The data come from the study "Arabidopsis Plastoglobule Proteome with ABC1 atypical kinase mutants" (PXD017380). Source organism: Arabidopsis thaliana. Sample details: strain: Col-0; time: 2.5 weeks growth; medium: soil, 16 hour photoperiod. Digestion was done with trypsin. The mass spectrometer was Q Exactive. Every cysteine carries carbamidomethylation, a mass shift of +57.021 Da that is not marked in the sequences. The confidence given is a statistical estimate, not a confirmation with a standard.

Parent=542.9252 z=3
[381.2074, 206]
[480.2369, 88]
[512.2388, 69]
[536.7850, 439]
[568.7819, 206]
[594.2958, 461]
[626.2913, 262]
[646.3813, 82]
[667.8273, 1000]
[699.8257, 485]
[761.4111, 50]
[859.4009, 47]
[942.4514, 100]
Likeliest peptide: DLFDIM[+15.9949]DDW[+15.9949]LRR [70%]
Neutral mass: 1625.754 Da
Peak labels:
- 667.8273: y10-CH4SO++
- 699.8257: y10++
- 594.2958: y9-CH4SO++
- 536.7850: y8-CH4SO++
- 626.2913: y9++
- 381.2074: y5++
- 568.7819: y8++
- 480.2369: y7-CH4SO++
- 646.3813: y4
- 512.2388: y7++
- 761.4111: y5
- 859.4009: y6-NH3